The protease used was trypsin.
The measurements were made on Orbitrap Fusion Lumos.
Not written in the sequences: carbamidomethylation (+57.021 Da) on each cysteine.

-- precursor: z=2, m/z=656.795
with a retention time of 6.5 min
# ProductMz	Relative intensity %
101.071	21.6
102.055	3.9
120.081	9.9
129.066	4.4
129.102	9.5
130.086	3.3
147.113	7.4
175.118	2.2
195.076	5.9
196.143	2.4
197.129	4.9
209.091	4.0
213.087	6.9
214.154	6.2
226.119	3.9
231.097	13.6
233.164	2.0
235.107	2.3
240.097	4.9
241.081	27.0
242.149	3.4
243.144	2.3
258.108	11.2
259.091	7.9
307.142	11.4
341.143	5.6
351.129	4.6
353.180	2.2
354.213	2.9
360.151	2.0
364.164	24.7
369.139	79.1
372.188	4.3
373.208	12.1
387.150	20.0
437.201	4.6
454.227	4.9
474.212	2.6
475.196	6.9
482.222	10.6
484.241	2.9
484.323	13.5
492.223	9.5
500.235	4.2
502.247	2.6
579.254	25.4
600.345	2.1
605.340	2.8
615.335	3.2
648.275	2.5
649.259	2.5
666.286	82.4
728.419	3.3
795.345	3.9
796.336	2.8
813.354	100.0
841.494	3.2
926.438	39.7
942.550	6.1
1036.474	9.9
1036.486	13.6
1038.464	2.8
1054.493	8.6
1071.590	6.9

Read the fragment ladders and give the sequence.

For the precursor at m/z 656.795 in charge state 2+, the neutral mass is 1311.575 Da.

y ladder (C-terminus first), start = water + proton (19.018):
y1 147.113: +128.095 = K
y2 307.142: +160.029 = C(+57.02)
y3 364.164: +57.022 = G
y4 492.223: +128.059 = Q
y5 579.254: +87.031 = S
y6 666.286: +87.032 = S
y7 813.354: +147.068 = F
y8 926.438: +113.084 = L/I
y9 1054.493: +128.055 = Q
Step from the final y ion to the whole peptide (MH+): 258.09 = tentatively E + E

b ions: N-terminus first, starting mass one proton (1.007):
b2 259.091: +258.084 = tentatively E + E
b3 387.150: +128.059 = Q
b4 500.235: +113.085 = L/I

That gives (258.084 Da)QLFSSQGCK; these steps do not settle the rest. Each L may be isoleucine.

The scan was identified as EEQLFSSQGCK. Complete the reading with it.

Gap 258.084 -> EE (258.085)
Whole peptide: calculated 1311.577 Da, measured 1311.575.

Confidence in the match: 99%
Interpreted peaks: y1 +K at 147.113; y2 +C at 307.142; y3 +G at 364.164; y4 +Q at 492.223; y5 +S at 579.254; y6 +S at 666.286; y7 +F at 813.354; y8 +L at 926.438; y9 +Q at 1054.493; b2 +EE at 259.091; b3 +Q at 387.150; b4 +L at 500.235; y1-H2O at 129.102; y1-NH3 at 130.086; y4-H2O at 474.212; y4-NH3 at 475.196; y6-NH3 at 649.259; y7-H2O at 795.345; y9-H2O at 1036.486; b2-H2O at 241.081; b3-H2O at 369.139; b4-H2O at 482.222; a1 at 102.055; a2 at 231.097; precursor-NH3^2 at 648.275; int. QL-CO at 214.154; int. FS at 235.107; int. EQ-H2O at 240.097; int. QL at 242.149; int. EQ at 258.108; int. SSQG at 360.151; Imm-Q at 101.071; Imm-F at 120.081